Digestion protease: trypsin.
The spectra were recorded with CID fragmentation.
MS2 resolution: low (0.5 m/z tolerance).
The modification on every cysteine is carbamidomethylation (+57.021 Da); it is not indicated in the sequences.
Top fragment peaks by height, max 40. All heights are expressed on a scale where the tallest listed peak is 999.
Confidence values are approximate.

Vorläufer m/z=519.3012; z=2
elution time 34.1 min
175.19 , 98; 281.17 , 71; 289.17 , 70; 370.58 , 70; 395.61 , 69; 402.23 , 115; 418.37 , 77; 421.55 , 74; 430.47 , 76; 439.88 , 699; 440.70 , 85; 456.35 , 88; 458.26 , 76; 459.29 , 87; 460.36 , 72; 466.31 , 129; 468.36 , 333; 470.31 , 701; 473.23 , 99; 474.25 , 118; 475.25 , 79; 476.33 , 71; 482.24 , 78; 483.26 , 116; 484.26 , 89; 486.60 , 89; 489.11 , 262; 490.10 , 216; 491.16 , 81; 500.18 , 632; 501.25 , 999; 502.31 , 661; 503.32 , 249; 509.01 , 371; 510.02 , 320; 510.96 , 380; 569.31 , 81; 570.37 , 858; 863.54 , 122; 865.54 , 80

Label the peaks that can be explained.
501.25 -> y4 | 863.54 -> b8 | 402.23 -> y3 | 175.19 -> y1

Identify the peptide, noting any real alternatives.
REGPPVRAR
ID confidence: 95%
Lower-ranked matches: none in contention

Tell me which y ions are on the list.
y1, y3 and y4.